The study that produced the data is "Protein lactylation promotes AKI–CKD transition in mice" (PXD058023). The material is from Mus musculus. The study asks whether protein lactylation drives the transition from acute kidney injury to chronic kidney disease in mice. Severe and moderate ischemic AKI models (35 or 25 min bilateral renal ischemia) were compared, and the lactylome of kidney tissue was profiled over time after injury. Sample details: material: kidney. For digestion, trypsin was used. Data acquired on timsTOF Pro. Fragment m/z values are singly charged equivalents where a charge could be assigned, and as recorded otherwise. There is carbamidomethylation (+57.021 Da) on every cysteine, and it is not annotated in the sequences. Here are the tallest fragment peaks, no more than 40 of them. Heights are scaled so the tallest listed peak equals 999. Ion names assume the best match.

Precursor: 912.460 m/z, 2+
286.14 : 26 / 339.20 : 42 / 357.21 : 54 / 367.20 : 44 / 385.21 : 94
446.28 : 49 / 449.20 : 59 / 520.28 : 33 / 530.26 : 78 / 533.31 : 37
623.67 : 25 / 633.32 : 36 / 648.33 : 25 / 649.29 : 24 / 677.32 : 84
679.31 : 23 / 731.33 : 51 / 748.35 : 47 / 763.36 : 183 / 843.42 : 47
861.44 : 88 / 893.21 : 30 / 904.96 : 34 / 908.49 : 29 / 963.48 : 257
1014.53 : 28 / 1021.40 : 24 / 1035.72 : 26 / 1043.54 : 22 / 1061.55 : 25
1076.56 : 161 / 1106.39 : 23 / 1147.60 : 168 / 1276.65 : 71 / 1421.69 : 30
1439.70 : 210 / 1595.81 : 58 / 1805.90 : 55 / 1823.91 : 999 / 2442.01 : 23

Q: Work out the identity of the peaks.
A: 286.14 = b3, 357.21 = a4, 367.20 = b4-18, 385.21 = b4, 446.28 = y3, 449.20 = int. GVYE, 530.26 = b5-18, 533.31 = y4, 648.33 = y5, 677.32 = b6, 748.35 = b7, 763.36 = y6, 843.42 = b8-18, 861.44 = b8, 963.48 = y7, 1043.54 = b9-18, 1061.55 = b9, 1076.56 = y8, 1147.60 = y9, 1276.65 = y10, 1421.69 = y11-18, 1439.70 = y11, 1595.81 = y13, 1823.91 = prec

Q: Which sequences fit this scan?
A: EVGVYEALK(lac)DDSWLK
Reliability: 0.90
Competing matches: n/a

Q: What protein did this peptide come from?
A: Malate dehydrogenase, cytoplasmic (Mdh1, P14152), residues 206 to 220.

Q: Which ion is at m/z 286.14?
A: m/z 286.14 is assigned as b3, that is, the first 3 residues (EVG), charge 1+.